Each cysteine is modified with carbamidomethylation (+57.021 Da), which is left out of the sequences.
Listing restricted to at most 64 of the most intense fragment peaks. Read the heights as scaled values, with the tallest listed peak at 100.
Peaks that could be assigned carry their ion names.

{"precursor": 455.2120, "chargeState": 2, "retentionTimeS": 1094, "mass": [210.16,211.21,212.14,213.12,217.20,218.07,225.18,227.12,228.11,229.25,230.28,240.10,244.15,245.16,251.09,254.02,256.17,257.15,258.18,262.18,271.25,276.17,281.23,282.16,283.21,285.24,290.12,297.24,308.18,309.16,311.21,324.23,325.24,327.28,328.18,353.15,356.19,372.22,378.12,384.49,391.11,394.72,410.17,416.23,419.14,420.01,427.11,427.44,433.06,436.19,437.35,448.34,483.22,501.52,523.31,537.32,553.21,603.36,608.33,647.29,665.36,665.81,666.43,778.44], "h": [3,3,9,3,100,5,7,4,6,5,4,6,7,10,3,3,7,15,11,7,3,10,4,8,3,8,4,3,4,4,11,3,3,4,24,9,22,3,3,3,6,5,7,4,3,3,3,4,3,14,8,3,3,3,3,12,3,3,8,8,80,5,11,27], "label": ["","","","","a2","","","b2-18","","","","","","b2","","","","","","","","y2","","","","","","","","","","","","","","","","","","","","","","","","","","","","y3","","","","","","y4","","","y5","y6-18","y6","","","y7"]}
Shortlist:
  MLGATCEK (prob. 0.99)
PTMs: only the fixed ones; Formula: C36H64N10O13S2; Calculated mass: 908.4096 Da; Error: -0.1 ppm; Bonds covered: 6 of 7; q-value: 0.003; Protein: Mitogen-activated protein kinase kinase kinase 1 (MAP3K1, Q13233); Position in protein: 1309-1316; Observed mass: 908.409 Da

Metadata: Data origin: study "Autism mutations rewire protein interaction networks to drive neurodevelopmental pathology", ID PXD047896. The origin of the sample is Homo sapiens. enzyme=trypsin. Fragmentation = HCD. Low-resolution MS/MS; allow 0.5 m/z on fragment masses.